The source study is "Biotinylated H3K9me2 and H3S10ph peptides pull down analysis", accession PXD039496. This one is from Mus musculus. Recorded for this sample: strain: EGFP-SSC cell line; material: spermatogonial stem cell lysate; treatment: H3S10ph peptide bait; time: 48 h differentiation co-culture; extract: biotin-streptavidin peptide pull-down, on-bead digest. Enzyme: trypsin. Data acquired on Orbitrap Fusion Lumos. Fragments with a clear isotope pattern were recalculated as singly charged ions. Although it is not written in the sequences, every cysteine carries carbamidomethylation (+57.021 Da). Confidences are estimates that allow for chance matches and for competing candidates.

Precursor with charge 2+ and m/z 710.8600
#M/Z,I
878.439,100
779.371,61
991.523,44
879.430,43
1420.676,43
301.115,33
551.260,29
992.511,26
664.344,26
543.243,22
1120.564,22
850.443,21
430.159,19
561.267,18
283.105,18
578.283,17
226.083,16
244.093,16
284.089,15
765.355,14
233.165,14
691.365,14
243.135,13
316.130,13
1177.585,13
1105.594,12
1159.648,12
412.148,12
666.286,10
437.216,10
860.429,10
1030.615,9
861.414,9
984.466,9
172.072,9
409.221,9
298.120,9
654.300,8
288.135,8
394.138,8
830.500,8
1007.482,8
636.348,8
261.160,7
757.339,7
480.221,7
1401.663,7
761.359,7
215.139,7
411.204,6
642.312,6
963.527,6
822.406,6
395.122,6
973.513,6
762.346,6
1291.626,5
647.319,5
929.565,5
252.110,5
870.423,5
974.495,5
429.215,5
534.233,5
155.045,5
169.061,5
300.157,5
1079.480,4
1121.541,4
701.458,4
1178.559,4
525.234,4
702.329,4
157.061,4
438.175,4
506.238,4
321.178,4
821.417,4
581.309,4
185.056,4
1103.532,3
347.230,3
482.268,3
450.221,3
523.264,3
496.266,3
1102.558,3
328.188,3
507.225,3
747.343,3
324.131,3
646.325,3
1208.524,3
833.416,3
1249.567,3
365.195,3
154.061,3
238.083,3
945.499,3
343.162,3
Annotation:
321.178,y3
450.221,y4
578.283,y6
691.365,y7
822.406,y8
879.430,y9
992.511,y10
1105.594,y11
316.130,b2
429.215,b3
861.414,y9-H2O
974.495,y10-H2O
298.120,b2-H2O
411.204,b3-H2O
581.309,b5-H2O
288.135,a2
Plausible peptides: {"EWLLGMLGAESSK": "firm, 99%"}
Modifications: none
Protein match: DNA topoisomerase 2-alpha (Top2a, Q01320)
Location: 1034-1046
Organism: Mus musculus
Order not shown by the fragments: E1-W2, G8-A9, S11-K13